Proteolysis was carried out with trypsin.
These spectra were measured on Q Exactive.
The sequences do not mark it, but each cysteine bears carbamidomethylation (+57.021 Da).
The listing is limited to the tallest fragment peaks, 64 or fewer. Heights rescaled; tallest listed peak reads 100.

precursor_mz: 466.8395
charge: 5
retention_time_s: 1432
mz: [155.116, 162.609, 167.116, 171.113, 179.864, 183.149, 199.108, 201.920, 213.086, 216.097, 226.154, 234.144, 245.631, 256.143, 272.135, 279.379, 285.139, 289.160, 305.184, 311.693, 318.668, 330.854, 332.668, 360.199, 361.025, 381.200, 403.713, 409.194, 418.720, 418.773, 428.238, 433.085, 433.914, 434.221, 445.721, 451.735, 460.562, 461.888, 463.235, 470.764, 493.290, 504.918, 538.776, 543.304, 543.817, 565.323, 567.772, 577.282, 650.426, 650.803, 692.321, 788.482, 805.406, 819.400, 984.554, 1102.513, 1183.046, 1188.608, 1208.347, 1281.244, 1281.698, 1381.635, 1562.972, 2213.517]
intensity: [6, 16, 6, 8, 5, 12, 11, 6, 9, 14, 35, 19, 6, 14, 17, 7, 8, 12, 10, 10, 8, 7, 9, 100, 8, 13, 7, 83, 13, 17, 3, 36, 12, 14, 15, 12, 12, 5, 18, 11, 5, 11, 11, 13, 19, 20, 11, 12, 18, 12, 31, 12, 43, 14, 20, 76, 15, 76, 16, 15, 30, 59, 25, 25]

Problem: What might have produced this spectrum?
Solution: RDHPWIPKPTPDAPCKAESK
Conf.: 0.99

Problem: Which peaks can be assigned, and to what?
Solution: b3 = 409.194, y10 = 1102.513, b6 = 805.406, b5 = 692.321, y2 = 234.144, parent-H2O^5 = 463.235, b2 = 272.135, y8++ = 445.721, y4 = 434.221, y7 = 819.400, a3 = 381.200, b7++ = 451.735, y12++ = 650.803

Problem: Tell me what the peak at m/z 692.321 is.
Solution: The peak at m/z 692.321 is b5: the first 5 residues (RDHPW), charge 1+.

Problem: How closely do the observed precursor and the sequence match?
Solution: By calculation the m/z is 466.8400, which means an error of -1.1 ppm.